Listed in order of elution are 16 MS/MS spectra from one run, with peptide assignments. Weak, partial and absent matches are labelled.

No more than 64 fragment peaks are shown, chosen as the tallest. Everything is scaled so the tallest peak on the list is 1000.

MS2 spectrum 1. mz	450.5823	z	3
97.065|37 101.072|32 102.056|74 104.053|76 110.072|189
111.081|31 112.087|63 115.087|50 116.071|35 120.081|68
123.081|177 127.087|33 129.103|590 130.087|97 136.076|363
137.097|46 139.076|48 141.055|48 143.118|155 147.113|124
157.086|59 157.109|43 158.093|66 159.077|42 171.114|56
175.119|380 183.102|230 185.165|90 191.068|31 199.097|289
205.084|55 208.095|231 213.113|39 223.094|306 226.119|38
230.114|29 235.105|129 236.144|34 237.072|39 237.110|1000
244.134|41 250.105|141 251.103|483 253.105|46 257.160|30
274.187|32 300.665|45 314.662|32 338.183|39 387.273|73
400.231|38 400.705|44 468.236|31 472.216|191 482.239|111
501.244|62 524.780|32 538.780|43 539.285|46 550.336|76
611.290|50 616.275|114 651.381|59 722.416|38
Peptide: RRGEEATYLVR, probability 0.99
Mass error: +2.9 ppm
Observed mass: 1348.725 Da
Identified fragments: y1 = 175.119 | Y immonium = 136.076 | b8++ = 482.239 | y4 = 550.336 | E immonium = 102.056 | y3 = 387.273 | y1-NH3 = 158.093 | R-NH3 immonium = 112.087 | y5 = 651.381 | b5-NH3 = 611.290 | b9++ iso1 = 539.285 | b7++ = 400.705 | b2++ = 157.109 | b9++ = 538.780 | y6 = 722.416 | b5++ = 314.662 | y2 = 274.187 | y2-NH3 = 257.160

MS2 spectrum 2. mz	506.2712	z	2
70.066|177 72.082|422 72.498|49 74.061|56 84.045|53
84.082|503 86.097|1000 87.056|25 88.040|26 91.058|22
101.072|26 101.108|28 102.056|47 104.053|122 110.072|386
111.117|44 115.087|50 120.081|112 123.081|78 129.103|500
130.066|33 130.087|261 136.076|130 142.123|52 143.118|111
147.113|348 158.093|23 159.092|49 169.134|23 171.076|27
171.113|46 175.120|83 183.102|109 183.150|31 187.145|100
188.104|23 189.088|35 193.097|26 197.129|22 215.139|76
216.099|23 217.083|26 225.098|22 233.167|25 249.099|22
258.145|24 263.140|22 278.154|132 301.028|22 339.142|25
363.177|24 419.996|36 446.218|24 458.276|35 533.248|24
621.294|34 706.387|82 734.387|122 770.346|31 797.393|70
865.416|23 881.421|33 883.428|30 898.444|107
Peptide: ITSRFEMK, probability 0.98
Mass error: +5.9 ppm
Observed mass: 1010.528 Da
Identified fragments: L/I immonium = 86.097 | K-NH3 immonium = 84.082 | y1-H2O = 129.103 | y1 = 147.113 | y1-NH3 = 130.087 | y2 = 278.154 | M immonium = 104.053 | b6 = 734.387 | F immonium = 120.081 | y7 = 898.444 | a2 = 187.145 | a6 = 706.387 | b2 = 215.139 | y6 = 797.393 | T immonium = 74.061 | E-H2O immonium = 84.045 | E immonium = 102.056 | int. TS = 189.088 | b4 = 458.276 | y7-NH3 = 881.421 | K immonium = 101.108 | int. TS-H2O = 171.076 | b7 = 865.416 | b2-H2O = 197.129

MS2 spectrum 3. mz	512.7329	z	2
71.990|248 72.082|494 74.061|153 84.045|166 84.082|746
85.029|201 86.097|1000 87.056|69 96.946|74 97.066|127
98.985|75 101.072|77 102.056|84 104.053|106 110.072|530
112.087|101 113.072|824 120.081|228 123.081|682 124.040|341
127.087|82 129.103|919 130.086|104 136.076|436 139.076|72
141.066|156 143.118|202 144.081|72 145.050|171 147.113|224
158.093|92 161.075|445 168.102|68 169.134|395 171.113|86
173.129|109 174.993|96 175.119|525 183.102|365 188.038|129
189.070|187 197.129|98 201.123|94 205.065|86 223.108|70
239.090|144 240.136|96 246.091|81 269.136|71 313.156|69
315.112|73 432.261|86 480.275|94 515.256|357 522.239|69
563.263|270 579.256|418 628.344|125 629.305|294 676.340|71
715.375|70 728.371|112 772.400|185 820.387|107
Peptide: GMGSIGAM[+15.9949]ER, probability 0.95
Mass error: +3.4 ppm
Observed mass: 1023.451 Da
Identified fragments: L/I immonium = 86.097 | y1 = 175.119 | a2 = 161.075 | y5 = 579.256 | y5-CH4SO = 515.256 | b2 = 189.070 | y8-CH4SO = 772.400 | E-H2O immonium = 84.045 | y6-CH4SO = 628.344 | M immonium = 104.053 | R-NH3 immonium = 112.087 | y1-NH3 = 158.093 | E immonium = 102.056 | b3 = 246.091 | b4-H2O = 315.112 | y7-CH4SO = 715.375 | y4 = 522.239

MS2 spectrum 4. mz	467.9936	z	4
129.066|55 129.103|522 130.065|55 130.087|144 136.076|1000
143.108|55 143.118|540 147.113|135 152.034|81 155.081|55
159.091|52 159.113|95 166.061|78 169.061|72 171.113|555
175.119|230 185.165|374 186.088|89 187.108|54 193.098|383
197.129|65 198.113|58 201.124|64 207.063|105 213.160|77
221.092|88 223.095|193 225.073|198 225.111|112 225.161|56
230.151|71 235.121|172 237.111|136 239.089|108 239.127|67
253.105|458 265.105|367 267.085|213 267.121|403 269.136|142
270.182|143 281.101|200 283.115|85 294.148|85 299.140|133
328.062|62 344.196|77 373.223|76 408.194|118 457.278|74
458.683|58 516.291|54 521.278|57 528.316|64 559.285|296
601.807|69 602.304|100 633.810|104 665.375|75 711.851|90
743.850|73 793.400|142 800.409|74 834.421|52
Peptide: VAVIGYGSQGHAHALNM[+15.9949]K, probability 0.99
Mass error: +4.8 ppm
Observed mass: 1867.945 Da
Identified fragments: Y immonium = 136.076 | b2 = 171.113 | a2 = 143.118 | y1-H2O = 129.103 | y1-NH3 = 130.087 | b3 = 270.182 | y1 = 147.113 | y3 = 408.194 | y12++ = 633.810 | y12-CH4SO++ iso1 = 602.304 | y14-CH4SO++ = 711.851 | y2 = 294.148 | y3-CH4SO = 344.196 | y6-CH4SO = 665.375 | y4-CH4SO = 457.278 | y7 = 800.409 | y14++ = 743.850 | y2-CH4SO = 230.151 | y12-CH4SO++ = 601.807 | y5-CH4SO = 528.316 | y4 = 521.278

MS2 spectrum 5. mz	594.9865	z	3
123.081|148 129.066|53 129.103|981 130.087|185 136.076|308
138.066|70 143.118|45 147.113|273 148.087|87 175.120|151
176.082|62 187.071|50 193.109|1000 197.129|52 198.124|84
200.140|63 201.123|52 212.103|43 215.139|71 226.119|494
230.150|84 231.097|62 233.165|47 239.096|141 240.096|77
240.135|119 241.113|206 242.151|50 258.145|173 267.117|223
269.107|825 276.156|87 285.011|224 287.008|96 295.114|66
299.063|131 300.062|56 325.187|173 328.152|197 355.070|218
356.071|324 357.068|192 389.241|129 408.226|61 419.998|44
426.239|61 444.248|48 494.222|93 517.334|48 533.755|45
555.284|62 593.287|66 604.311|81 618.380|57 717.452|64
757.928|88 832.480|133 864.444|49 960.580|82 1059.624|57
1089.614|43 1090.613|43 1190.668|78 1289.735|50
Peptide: HMPQVTEKDVTKLEK, probability 0.99
Mass error: +1.7 ppm
Observed mass: 1781.938 Da
Identified fragments: y1-H2O = 129.103 | b2 = 269.107 | y1 = 147.113 | a2 = 241.113 | y1-NH3 = 130.087 | y2-H2O = 258.145 | int. PQV = 325.187 | y7 = 832.480 | y3 = 389.241 | b4 = 494.222 | y13++ = 757.928 | y2 = 276.156 | y8 = 960.580 | y10 = 1190.668 | b5 = 593.287 | y6 = 717.452 | y7-NH3++ = 408.226 | int. PQVT = 426.239 | y5 = 618.380 | y11 = 1289.735 | int. KDVT = 444.248 | y4 = 517.334 | b9++ = 533.755 | y9 iso1 = 1090.613 | y9 = 1089.614

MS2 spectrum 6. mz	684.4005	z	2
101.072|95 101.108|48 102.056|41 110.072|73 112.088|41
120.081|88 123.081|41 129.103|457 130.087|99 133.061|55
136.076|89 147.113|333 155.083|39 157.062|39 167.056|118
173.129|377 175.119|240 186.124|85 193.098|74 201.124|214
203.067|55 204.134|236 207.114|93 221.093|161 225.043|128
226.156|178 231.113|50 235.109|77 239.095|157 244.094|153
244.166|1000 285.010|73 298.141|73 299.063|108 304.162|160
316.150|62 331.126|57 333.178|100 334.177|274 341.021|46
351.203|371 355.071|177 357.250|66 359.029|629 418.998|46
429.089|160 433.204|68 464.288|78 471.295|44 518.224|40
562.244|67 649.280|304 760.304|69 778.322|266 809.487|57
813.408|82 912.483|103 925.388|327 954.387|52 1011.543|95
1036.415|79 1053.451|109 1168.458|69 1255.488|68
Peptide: SLDGPTKNVVIPK, probability 0.99
Mass error: +3.2 ppm
Observed mass: 1366.786 Da
Identified fragments: y2 = 244.166 | y1-H2O = 129.103 | a2 = 173.129 | y1 = 147.113 | b2 = 201.124 | y2-H2O = 226.156 | b9 = 912.483 | y1-NH3 = 130.087 | b10 = 1011.543 | b8 = 813.408 | b3-H2O = 298.141 | y3 = 357.250 | b3 = 316.150 | K immonium = 101.108
Probable second peptide in the scan: LSDQFESEEER [z=2] - y1 = 175.119 | y2 = 304.162 | y3 = 433.204 | y4 = 562.244 | y5 = 649.280 | y6 = 778.322 | y7 = 925.388 | y8 = 1053.451

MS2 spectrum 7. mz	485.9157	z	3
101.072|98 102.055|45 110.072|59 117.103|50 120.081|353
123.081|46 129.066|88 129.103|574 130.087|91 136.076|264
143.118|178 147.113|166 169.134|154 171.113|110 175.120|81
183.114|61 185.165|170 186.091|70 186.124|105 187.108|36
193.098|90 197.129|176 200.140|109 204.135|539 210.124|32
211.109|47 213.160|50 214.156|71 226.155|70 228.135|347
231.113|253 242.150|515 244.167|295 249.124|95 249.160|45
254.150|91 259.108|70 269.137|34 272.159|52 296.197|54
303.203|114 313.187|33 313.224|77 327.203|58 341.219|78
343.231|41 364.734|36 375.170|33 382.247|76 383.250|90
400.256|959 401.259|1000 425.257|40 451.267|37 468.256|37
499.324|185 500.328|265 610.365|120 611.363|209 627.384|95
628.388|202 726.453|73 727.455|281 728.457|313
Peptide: EFGYKNVM[+15.9949]QVPK, probability 0.90
Mass error: +1.7 ppm
Observed mass: 1454.725 Da
Identified fragments: y1-H2O = 129.103 | F immonium = 120.081 | y2 = 244.167 | Y immonium = 136.076 | y1 = 147.113 | Q immonium = 101.072 | a2 = 249.124 | y1-NH3 = 130.087 | b2-H2O = 259.108 | y2-H2O = 226.155 | a1 = 102.055 | y3 = 343.231

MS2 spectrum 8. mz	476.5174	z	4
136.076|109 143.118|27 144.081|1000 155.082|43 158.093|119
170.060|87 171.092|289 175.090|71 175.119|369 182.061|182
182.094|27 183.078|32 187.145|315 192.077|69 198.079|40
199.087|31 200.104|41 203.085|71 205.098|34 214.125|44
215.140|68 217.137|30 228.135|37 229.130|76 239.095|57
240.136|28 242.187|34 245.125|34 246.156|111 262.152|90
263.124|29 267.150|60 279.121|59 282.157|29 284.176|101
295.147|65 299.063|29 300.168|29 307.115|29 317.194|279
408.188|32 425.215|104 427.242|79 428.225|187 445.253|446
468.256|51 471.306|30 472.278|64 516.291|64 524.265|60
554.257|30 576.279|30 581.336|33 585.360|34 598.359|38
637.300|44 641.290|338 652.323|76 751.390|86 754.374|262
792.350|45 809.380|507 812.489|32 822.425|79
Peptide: TLKELNLKFGNEAQAAR, probability 0.99
Mass error: +4.3 ppm
Observed mass: 1902.040 Da
Identified fragments: y4 = 445.253 | y1 = 175.119 | a2 = 187.145 | y3 = 317.194 | y4-NH3 = 428.225 | y1-NH3 = 158.093 | y2 = 246.156 | b5-H2O++ = 284.176 | y4-H2O = 427.242 | y2-NH3 = 229.130 | b2 = 215.140 | b4 = 472.278 | y5 = 516.291 | b5 = 585.360 | b7 = 812.489 | y3-NH3 = 300.168

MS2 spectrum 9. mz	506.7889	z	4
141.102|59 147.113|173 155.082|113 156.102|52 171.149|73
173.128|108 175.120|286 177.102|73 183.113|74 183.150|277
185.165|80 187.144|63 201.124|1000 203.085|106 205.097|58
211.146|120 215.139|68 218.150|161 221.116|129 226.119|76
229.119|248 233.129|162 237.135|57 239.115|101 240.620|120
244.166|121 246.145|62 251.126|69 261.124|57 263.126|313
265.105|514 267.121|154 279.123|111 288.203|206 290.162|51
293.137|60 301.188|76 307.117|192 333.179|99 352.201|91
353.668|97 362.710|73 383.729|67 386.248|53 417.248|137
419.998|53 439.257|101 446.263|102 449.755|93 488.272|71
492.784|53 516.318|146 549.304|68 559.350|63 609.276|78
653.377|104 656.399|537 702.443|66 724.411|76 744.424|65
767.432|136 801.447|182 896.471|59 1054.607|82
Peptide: EVAIEALGQVGSPAVETLLK, probability 0.60 / none of these, probability 0.40
Observed mass: 2023.126 Da
Identified fragments: a2 = 201.124 | b2 = 229.119 | y1 = 147.113 | y6 = 702.443 | y3++ = 187.144

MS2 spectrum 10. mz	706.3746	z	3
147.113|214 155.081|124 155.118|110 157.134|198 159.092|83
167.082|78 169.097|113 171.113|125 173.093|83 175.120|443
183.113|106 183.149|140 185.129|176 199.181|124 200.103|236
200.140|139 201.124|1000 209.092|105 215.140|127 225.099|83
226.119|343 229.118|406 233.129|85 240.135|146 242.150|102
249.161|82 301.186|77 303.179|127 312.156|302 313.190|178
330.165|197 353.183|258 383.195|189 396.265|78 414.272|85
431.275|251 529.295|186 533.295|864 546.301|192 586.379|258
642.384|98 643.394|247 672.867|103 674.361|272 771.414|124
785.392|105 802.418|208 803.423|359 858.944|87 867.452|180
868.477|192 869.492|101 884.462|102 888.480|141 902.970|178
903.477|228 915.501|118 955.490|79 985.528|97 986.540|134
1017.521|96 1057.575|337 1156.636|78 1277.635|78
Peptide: LAQAQGGFATSLSPSDVGVRR, probability 0.90
Mass error: -0.3 ppm
Observed mass: 2116.102 Da
Identified fragments: y1 = 175.120 | y16++ = 803.423 | y5 = 586.379 | y18++ iso1 = 903.477 | a2 = 157.134 | y17++ = 867.452 | y18++ = 902.970 | b3 = 313.190 | b2 = 185.129 | y7-NH3 = 771.414 | y13++ = 672.867 | y17-NH3++ = 858.944 | y9-NH3 = 955.490

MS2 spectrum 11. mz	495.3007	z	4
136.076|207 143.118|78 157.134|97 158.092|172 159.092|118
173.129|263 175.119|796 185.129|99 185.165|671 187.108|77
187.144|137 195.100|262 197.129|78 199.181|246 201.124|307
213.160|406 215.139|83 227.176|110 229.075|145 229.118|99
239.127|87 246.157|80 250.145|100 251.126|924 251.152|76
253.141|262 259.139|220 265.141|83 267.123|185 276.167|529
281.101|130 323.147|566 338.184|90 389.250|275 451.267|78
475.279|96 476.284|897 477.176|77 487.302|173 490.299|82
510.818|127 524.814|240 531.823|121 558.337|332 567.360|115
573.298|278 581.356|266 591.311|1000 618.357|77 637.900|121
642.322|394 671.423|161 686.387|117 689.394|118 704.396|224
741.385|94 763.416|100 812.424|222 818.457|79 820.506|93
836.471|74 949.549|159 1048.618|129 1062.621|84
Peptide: LVEHKKDVVILLDSITR, probability 0.99
Mass error: +5.8 ppm
Observed mass: 1977.174 Da
Identified fragments: y5 = 591.311 | y4 = 476.284 | y1 = 175.119 | a2 = 185.165 | y2 = 276.167 | b2 = 213.160 | int. SI = 201.124 | y5-H2O = 573.298 | y3 = 389.250 | b10++ = 581.356 | int. SI-CO = 173.129 | int. IL-CO = 199.181 | b9++ = 524.814 | y6 = 704.396 | y2-NH3 = 259.139 | y1-NH3 = 158.092 | b8 = 949.549 | int. IT-CO = 187.144 | b9 = 1048.618 | b11++ = 637.900 | y6-H2O = 686.387 | int. IL = 227.176 | int. VE = 229.118 | b8++ = 475.279 | int. IT = 215.139 | int. IT-H2O = 197.129

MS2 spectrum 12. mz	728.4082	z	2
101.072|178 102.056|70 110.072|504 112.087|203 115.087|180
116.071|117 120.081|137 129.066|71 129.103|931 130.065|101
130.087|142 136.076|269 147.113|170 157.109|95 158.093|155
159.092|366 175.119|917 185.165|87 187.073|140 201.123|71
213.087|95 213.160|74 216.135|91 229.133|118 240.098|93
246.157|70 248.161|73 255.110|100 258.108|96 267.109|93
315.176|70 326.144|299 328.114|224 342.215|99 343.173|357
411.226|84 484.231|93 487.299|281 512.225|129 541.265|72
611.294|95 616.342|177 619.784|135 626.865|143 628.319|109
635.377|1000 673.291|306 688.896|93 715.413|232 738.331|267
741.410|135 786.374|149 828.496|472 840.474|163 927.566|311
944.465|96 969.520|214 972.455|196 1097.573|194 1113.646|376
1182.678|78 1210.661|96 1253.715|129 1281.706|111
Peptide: ADRWVLVEQLAR, probability 0.99
Mass error: +1.7 ppm
Observed mass: 1454.802 Da
Identified fragments: y10++ = 635.377 | y1 = 175.119 | y7 = 828.496 | y9 = 1113.646 | W immonium = 159.092 | b3 = 343.173 | y8 = 927.566 | b3-NH3 = 326.144 | y4 = 487.299 | y6 = 715.413 | b8 = 969.520 | R-NH3 immonium = 112.087 | b9 = 1097.573 | Q immonium = 101.072 | y5 = 616.342 | b7 = 840.474 | y1-NH3 = 158.093 | y10-NH3++ = 626.865 | b2 = 187.073 | b6 = 741.410 | b4-NH3 = 512.225 | y2-NH3 = 229.133 | b11 = 1281.706 | b5 = 628.319 | y3-NH3 = 342.215 | b10 = 1210.661 | int. EQ = 258.108 | y1-H2O = 157.109 | b5-NH3 = 611.294 | int. EQ-H2O = 240.098 | int. VL-CO = 185.165 | int. VL = 213.160 | y2 = 246.157 | a3 = 315.176 | E immonium = 102.056
Probable second peptide in the scan: TREGNDLWHEMQESKVIDPDDYTK [z=4] - y1 = 147.113 | y2 = 248.161 | y3 = 411.226 | b6 = 673.291 | y6 = 738.331 | b7 = 786.374 | b8 = 972.455

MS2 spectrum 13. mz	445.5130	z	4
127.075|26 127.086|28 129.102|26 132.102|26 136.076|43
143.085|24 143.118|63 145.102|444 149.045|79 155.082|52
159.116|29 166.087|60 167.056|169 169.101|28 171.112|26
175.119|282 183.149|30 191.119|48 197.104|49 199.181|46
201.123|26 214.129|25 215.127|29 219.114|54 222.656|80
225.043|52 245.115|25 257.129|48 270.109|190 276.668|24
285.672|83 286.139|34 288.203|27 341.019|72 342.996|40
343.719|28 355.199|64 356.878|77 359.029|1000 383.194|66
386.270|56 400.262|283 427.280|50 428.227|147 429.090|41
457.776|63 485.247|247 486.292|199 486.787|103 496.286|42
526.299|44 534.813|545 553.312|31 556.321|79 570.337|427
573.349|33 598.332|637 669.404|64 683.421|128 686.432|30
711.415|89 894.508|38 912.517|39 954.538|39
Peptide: GRVDGLLPGDLLELRR, probability 0.99
Mass error: +3.7 ppm
Observed mass: 1778.023 Da
Identified fragments: b6 = 598.332 | y9++ = 534.813 | a6 = 570.337 | y6++ = 400.262 | y1 = 175.119 | b5 = 485.247 | y8++ = 486.292 | int. PGD = 270.109 | b4 = 428.227 | a7 = 683.421 | b7 = 711.415 | y3++ = 222.656 | y4-NH3 = 556.321 | y9+++ = 356.878 | int. LPGD = 383.194 | y5-NH3 = 669.404 | int. GL-CO = 143.118 | y7++ = 457.776 | int. PG = 155.082 | y3-NH3 = 427.280 | b2-NH3 = 197.104 | y9-NH3++ = 526.299 | y8-NH3 = 954.538 | int. DGL = 286.139 | y4 = 573.349 | y5 = 686.432 | y5++ = 343.719 | int. PG-CO = 127.086 | int. GL = 171.112 | b2 = 214.129

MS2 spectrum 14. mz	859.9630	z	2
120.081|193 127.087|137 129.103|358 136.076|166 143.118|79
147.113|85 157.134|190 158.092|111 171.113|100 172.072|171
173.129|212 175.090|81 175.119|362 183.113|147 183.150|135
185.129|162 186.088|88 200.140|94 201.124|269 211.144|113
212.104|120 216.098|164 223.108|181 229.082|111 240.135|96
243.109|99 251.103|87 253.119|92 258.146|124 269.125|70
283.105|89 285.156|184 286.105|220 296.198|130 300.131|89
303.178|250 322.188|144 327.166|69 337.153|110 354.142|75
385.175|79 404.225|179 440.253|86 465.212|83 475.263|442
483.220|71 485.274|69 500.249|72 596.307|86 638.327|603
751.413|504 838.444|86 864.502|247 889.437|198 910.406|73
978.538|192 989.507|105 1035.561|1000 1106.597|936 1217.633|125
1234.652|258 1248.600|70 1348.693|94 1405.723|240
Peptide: LSLGNQAGNLLYATGAR, probability 0.99
Mass error: +0.2 ppm
Observed mass: 1717.911 Da
Identified fragments: y10 = 1035.561 | y11 = 1106.597 | y6 = 638.327 | y7 = 751.413 | y5 = 475.263 | y1 = 175.119 | b2 = 201.124 | y12 = 1234.652 | y3 = 303.178 | y8 = 864.502 | y14 = 1405.723 | a2 = 173.129 | y9 = 978.538 | int. LGN = 285.156 | y4 = 404.225 | int. GN = 172.072 | Y immonium = 136.076 | b2-H2O = 183.113 | b3-H2O = 296.198 | y12-NH3 = 1217.633 | int. SLG = 258.146 | y1-NH3 = 158.092 | int. LG = 171.113 | int. NQ = 243.109 | int. SLG-H2O = 240.135 | y13 = 1348.693 | int. GNQ = 300.131 | b6-NH3 = 596.307 | int. LG-CO = 143.118 | b5 = 485.274

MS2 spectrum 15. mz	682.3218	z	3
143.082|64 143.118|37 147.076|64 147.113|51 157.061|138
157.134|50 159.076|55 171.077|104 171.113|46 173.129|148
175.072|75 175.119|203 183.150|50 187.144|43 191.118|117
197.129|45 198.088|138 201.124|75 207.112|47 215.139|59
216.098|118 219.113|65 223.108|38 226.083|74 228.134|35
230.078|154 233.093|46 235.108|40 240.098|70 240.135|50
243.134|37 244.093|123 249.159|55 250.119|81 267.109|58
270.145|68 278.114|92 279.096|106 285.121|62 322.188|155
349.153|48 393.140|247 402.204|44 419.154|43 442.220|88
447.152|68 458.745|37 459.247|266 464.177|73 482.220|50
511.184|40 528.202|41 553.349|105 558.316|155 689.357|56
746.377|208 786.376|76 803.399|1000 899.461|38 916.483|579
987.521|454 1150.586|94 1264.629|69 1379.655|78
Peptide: GASSSLYDNYALGGMVHFR, probability 0.90
Mass error: -1.8 ppm
Observed mass: 2043.944 Da
Identified fragments: y7 = 803.399 | y8 = 916.483 | y9 = 987.521 | y3 = 459.247 | int. YDN = 393.140 | y6 = 746.377 | y1 = 175.119 | y4 = 558.316 | y2 = 322.188 | int. DN = 230.078 | int. SL-CO = 173.129 | int. SS-H2O = 157.061 | b3-H2O = 198.088 | b3 = 216.098 | int. YD = 279.096 | y10 = 1150.586 | int. NY = 278.114 | y3-NH3 = 442.220 | int. NY-CO = 250.119 | y12 = 1379.655 | y7-NH3 = 786.376 | int. SL = 201.124 | int. SS = 175.072 | int. DNYA = 464.177 | y11 = 1264.629 | int. SS-CO = 147.076 | b4-H2O = 285.121 | y5 = 689.357 | int. AS = 159.076 | int. NYA = 349.153 | int. YA-CO = 207.112 | int. LG = 171.113 | y7++ = 402.204 | int. YA = 235.108 | y8-NH3 = 899.461 | y8++ = 458.745 | int. LG-CO = 143.118 | int. LGG = 228.134

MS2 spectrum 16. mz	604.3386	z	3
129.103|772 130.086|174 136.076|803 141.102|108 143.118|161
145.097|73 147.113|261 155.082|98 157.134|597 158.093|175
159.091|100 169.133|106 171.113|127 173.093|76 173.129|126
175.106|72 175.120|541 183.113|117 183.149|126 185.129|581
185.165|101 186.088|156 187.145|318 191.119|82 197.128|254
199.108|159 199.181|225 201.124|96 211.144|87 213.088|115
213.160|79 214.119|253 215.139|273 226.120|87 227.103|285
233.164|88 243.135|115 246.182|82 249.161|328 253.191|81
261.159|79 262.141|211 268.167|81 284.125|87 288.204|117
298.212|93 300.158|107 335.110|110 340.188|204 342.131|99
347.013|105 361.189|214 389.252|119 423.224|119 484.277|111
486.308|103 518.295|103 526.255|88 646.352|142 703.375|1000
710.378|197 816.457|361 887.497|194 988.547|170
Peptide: IAIADPELTALGQETIR, probability 0.99
Mass error: +5.7 ppm
Observed mass: 1809.994 Da
Identified fragments: y6 = 703.375 | a2 = 157.134 | b2 = 185.129 | y1 = 175.120 | y7 = 816.457 | int. PEL = 340.188 | b7 = 710.378 | y8 = 887.497 | y1-NH3 = 158.093 | y9 = 988.547 | y5 = 646.352 | y3 = 389.252 | y2 = 288.204 | b5 = 484.277 | int. IAD = 300.158 | y4 = 518.295 | int. DPE = 342.131 | b3 = 298.212 | int. ADP = 284.125

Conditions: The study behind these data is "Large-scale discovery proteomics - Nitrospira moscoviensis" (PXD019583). Origin (species): Nitrospira moscoviensis. Recorded for this sample: strain: M-1; genome: NZ_CP011801.1; material: cells; medium: NOB mineral salts medium with nitrite; setting: membrane bioreactor, steady state; extract: membrane protein fraction (DDM solubilised). The sample was digested using trypsin. Instrument: Q Exactive.